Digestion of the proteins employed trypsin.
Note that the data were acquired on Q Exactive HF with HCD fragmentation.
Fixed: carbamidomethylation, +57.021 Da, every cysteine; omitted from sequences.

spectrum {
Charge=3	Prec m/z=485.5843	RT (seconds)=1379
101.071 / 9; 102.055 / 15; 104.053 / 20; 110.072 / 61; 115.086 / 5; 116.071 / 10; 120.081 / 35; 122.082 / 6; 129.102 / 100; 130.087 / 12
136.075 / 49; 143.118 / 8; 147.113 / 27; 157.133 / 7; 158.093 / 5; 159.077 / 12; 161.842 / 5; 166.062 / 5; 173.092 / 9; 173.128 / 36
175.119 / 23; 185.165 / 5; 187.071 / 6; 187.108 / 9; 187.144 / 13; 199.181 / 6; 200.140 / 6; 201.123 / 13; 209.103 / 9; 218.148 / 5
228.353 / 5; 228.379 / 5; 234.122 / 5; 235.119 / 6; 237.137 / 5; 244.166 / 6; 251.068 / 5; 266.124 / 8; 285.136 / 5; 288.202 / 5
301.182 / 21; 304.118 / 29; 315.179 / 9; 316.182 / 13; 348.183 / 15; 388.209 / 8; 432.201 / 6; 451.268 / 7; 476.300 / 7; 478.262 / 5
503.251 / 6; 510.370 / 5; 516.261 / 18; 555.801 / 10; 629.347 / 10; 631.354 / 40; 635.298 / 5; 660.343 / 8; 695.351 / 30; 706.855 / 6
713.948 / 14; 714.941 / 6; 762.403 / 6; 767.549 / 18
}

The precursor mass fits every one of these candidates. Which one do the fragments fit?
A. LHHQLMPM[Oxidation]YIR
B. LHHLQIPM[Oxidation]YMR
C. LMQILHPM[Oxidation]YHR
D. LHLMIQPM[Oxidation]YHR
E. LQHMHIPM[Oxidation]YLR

A
Match counts for b and y ions: 9 for A, 5 for B, 1 for C, 1 for D and 5 for E.

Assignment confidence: high, 99%
What each peak is: imm(Q) at 101.071, imm(M) at 104.053, imm(H) at 110.072, imm(Y) at 136.075, y(1)-NH3 at 158.093, y(1) at 175.119, y(2) at 288.202, b(5)++ at 315.179, y(5)-CH4SO++ at 316.182, y(5)++ at 348.183, b(3) at 388.209, y(3) at 451.268, b(4) at 516.261, b(5) at 629.347, y(5)-CH4SO at 631.354, y(5) at 695.351